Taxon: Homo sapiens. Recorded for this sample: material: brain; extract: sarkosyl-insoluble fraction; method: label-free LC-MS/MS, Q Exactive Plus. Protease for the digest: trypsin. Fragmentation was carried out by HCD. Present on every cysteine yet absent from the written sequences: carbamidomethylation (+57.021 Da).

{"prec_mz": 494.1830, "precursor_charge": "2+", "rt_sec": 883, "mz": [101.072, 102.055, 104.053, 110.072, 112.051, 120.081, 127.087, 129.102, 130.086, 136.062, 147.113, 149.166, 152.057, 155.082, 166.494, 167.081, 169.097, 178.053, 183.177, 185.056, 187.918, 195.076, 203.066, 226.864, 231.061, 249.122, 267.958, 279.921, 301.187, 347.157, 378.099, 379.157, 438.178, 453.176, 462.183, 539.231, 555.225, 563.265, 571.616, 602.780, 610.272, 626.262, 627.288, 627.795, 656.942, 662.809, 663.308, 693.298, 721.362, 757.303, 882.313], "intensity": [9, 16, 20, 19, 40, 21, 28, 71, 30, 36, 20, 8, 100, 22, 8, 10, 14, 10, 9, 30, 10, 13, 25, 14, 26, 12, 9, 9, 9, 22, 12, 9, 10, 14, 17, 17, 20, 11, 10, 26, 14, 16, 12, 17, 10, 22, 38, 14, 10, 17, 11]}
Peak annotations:
147.113	y1
438.178	y3
539.231	y4
610.272	y5
757.303	y6
379.157	y6^2
231.061	b2
378.099	b3
129.102	y1-18
130.086	y1-17
347.157	y6-64^2
203.066	a2
462.183	p-64^2
104.053	Imm-M
Best candidate: DDM(+15.99)ATCMK 0.95
Modifications: oxidation on M3; Calculated monoisotopic mass: 986.3507 Da; Mass error: +0.7 ppm; Share of listed intensity explained: 31%; Backbone bonds with an ion: 5 of 7; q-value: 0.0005; Taxon: Homo sapiens; Neutral mass: 986.351 Da; Peptide ends: one end was not made by the enzyme